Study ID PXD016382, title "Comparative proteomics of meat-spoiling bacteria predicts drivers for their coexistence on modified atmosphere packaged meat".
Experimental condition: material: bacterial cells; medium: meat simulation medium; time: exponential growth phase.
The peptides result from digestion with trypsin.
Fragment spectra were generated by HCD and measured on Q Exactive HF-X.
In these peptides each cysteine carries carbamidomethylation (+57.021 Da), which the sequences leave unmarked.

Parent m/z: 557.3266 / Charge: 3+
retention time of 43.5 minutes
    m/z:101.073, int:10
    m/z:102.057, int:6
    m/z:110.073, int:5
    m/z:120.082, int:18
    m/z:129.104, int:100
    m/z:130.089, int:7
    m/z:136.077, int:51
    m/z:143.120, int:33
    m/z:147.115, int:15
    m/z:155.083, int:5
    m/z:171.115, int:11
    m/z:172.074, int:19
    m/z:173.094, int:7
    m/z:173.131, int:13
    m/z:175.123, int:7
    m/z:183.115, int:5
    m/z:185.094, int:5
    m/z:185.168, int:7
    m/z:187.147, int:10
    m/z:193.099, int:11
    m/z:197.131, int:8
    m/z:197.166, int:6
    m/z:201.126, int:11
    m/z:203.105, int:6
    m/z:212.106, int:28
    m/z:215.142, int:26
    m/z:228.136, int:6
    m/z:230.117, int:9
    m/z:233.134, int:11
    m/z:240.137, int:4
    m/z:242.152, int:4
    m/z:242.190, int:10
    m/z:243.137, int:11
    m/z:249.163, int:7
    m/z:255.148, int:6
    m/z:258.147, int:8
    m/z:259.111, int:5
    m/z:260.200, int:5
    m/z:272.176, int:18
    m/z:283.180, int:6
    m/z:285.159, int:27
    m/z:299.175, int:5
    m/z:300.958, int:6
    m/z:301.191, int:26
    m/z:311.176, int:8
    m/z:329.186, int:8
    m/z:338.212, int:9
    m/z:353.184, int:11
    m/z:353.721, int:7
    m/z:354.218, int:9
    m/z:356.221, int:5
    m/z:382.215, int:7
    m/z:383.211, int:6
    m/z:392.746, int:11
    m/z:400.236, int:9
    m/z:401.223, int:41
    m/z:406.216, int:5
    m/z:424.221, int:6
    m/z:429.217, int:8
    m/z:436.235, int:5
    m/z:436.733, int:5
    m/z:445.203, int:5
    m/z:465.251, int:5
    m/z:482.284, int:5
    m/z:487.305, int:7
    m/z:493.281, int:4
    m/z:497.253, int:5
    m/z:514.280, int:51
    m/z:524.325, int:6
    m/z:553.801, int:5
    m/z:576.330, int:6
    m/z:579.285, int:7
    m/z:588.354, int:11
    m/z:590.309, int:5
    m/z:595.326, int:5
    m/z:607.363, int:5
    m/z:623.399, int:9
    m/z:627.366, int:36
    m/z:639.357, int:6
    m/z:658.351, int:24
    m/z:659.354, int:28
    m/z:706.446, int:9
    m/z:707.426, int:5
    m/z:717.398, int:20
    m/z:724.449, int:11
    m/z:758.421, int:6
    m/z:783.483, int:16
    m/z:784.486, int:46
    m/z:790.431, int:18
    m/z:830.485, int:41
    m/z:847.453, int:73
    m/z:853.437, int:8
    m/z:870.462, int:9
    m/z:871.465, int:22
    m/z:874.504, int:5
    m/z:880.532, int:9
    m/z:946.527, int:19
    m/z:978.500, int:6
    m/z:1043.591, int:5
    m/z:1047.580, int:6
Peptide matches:
#1 IKAPNVTVGYLNQPR - high
Mass error: +16.0 ppm
Share of listed intensity explained: 31%
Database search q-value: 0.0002
Measured neutral mass: 1668.958 Da
Fragment assignments: y7 (847.453), y4 (514.280), Imm-Y (136.077), y5 (627.366), y8 (946.527), y6 (790.431), y2 (272.176), b7 (724.449), Imm-Q (101.073), b2 (242.190), y3 (400.236), b9 (880.532), b6 (623.399), b4-NH3^2 (197.131), internal-PNV (311.176), internal-TVG (258.147), y1 (175.123), b7-H2O^2 (353.721), internal-APNV (382.215), b5 (524.325), y9 (1047.580), y2-NH3 (255.148), y3-NH3 (383.211), y8-NH3^2 (465.251), y4-NH3 (497.253), internal-TVG-H2O (240.137)
Further peaks fit a co-eluting peptide: NGIIETGLAAR, charge 2, m/z 557.82; its peaks: b2 (172.074), b3 (285.159), y5 (487.305), y6 (588.354), y7 (717.398), y8 (830.485)